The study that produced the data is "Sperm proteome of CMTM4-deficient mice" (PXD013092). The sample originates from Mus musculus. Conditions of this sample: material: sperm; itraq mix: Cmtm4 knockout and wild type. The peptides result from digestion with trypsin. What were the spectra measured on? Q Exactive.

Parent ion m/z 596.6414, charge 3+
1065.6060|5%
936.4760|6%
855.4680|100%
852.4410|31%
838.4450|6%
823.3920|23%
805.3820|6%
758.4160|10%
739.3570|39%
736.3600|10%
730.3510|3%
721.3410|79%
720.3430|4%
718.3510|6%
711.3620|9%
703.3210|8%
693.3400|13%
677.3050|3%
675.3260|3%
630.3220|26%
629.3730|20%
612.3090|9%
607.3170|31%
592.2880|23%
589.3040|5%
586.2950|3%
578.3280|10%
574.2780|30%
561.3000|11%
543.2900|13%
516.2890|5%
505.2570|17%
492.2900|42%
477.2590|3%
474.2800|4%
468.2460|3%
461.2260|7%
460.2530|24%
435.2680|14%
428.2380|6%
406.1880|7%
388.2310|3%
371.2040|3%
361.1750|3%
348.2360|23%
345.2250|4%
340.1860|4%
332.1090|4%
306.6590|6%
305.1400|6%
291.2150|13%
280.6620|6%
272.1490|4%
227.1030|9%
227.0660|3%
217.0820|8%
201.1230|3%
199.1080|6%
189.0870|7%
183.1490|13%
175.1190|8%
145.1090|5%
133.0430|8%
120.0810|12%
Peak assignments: 120.08 -> immonium F | 133.04 -> immonium C(cam) | 145.11 -> cleaved tag | 189.09 -> int(SE-CO) | 201.12 -> int(TV) | 217.08 -> int(SE) | 291.22 -> y1 | 305.14 -> b1 | 332.11 -> int(SED) | 348.24 -> y2 | 406.19 -> b2 | 435.27 -> y3 | 474.28 -> y4-H2O | 477.26 -> a3 | 492.29 -> y4 | 505.26 -> b3 | 574.28 -> b4-H2O | 589.30 -> y5-H2O | 592.29 -> b4 | 607.32 -> y5 | 711.36 -> a5 | 718.35 -> y6-H2O | 721.34 -> b5-H2O | 736.36 -> y6 | 739.36 -> b5 | 805.38 -> y7-H2O | 823.39 -> y7 | 852.44 -> b6 | 936.48 -> y8
Best candidate: [iTRAQ4plex]-C[Carbamidomethyl]TVSFLLSEDGSGK[iTRAQ4plex]
Estimated confidence: almost certain
Modified residues: an iTRAQ 4-plex tag on the N-terminus, carbamidomethylation on C1 and an iTRAQ 4-plex tag on K14
Formula: C71[13C]6H126N18[15N]2O26S
Explained intensity: 57%
Backbone bonds with an ion: 13 of 13
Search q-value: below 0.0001
From protein: Hexokinase-1 (Hk1, P17710)
Protein positions: 942-955
Taxon: Mus musculus
Observed mass: 1786.902 Da
Stretches of unproven order: none